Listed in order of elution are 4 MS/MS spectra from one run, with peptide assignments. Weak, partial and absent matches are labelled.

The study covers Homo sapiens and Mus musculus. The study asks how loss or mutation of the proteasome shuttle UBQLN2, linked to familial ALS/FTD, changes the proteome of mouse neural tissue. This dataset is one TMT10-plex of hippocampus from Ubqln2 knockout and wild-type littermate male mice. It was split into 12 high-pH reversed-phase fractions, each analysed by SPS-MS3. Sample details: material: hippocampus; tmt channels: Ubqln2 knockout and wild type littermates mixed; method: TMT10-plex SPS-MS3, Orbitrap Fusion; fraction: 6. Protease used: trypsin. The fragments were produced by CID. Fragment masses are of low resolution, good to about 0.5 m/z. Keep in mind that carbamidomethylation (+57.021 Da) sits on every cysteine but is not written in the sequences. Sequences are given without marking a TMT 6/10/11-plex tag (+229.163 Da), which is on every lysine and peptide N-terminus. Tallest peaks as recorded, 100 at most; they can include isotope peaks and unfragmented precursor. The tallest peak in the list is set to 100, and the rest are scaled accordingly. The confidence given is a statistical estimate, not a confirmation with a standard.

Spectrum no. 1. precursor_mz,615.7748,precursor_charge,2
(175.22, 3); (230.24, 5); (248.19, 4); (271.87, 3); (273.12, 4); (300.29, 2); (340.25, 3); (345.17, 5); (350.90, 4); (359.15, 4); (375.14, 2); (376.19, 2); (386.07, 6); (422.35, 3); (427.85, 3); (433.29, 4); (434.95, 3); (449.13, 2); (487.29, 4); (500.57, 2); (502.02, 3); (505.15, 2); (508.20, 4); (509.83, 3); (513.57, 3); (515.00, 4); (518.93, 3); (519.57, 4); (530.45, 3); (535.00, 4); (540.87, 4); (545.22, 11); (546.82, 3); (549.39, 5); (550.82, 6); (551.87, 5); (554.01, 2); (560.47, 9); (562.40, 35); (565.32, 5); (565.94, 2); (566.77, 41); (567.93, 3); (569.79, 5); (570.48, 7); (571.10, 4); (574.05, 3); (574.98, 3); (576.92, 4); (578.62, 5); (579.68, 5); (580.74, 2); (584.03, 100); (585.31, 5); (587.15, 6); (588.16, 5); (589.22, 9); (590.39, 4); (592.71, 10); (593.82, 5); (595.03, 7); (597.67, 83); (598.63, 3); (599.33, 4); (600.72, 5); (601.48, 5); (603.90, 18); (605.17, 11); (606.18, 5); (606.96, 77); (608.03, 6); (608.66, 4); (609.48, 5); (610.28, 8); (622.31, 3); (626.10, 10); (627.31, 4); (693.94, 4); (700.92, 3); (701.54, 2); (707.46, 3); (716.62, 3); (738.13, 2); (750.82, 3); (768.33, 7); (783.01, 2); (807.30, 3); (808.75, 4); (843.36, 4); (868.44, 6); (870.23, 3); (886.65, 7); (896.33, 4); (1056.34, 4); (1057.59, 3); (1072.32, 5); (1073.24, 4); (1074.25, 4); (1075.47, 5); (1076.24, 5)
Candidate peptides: {"DMEYQCR": "speculative, 30%"}
Fragment ions:
175.22  y1 +R
626.10  y4 +YQC
345.17  b1 +D
605.17  b3 +ME
768.33  b4 +Y
896.33  b5 +Q
1056.34  b6 +C
587.15  b3-H2O
606.96  precursor-H2O^2
606.18  b3+i

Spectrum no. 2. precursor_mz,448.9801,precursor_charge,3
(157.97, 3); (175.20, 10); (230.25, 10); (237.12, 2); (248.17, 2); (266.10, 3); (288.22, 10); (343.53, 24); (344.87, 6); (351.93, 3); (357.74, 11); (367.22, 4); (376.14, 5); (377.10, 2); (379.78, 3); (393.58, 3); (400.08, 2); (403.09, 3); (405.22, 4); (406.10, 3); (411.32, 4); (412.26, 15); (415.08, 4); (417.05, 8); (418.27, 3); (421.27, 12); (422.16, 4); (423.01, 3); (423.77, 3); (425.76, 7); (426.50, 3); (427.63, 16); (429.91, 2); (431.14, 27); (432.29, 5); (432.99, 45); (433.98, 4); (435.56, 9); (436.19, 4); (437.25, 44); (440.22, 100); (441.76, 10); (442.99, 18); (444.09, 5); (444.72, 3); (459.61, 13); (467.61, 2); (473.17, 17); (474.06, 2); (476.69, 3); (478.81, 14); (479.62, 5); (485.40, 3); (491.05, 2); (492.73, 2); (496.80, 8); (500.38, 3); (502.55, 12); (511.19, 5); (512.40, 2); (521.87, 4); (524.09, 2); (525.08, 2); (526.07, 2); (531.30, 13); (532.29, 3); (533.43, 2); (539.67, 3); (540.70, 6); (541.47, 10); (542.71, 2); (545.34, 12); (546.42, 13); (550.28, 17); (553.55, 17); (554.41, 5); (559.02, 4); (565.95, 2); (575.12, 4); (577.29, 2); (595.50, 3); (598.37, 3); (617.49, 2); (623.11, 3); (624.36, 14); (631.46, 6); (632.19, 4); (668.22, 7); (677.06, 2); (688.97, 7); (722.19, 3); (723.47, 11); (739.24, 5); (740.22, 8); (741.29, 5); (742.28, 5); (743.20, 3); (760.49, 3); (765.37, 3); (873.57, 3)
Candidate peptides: not identified

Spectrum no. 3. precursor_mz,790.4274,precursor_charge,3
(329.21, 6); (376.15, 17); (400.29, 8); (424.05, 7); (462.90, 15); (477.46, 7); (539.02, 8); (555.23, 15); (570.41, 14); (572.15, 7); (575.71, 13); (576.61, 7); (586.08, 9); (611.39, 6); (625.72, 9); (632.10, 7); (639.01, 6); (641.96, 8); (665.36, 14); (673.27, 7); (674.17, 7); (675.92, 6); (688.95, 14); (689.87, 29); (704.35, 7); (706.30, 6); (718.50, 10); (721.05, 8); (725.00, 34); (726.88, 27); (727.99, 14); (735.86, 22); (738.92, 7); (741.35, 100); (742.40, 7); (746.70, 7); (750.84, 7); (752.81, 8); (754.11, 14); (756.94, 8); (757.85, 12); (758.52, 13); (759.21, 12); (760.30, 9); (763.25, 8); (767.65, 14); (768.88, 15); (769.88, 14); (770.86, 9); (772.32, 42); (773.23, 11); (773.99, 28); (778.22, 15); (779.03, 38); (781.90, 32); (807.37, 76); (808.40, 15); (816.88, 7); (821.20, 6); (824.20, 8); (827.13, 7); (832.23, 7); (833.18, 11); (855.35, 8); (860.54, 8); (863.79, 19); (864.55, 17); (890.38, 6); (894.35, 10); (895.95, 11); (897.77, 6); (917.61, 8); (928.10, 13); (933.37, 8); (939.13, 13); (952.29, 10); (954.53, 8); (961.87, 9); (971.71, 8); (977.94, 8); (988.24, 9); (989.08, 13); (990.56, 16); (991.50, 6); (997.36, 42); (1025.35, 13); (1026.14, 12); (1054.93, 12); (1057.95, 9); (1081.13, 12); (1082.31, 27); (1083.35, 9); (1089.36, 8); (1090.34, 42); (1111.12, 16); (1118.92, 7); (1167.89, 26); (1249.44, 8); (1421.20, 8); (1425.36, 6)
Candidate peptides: not identified

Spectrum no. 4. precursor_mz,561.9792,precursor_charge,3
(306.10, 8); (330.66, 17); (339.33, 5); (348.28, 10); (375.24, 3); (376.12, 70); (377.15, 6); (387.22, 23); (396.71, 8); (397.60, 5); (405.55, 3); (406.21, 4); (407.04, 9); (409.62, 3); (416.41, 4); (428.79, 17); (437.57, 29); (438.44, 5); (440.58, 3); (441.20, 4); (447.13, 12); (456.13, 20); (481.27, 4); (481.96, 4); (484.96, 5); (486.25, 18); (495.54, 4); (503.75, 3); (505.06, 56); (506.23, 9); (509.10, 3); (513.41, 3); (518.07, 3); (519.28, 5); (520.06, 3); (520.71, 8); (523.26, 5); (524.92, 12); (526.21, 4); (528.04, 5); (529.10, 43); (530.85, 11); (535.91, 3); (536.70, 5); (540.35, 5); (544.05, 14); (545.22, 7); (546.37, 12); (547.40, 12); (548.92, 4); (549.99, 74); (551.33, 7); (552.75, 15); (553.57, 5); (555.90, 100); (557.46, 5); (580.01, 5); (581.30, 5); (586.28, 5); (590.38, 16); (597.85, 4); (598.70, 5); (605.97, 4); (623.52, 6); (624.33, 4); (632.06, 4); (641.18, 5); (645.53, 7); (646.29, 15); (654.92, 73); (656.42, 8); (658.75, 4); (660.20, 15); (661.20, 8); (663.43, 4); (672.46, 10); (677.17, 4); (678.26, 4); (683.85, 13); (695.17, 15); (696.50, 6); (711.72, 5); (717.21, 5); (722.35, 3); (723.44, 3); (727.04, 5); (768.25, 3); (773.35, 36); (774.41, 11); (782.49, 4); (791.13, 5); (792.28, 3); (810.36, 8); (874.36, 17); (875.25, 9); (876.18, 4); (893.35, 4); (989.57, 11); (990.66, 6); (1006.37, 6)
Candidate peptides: unassigned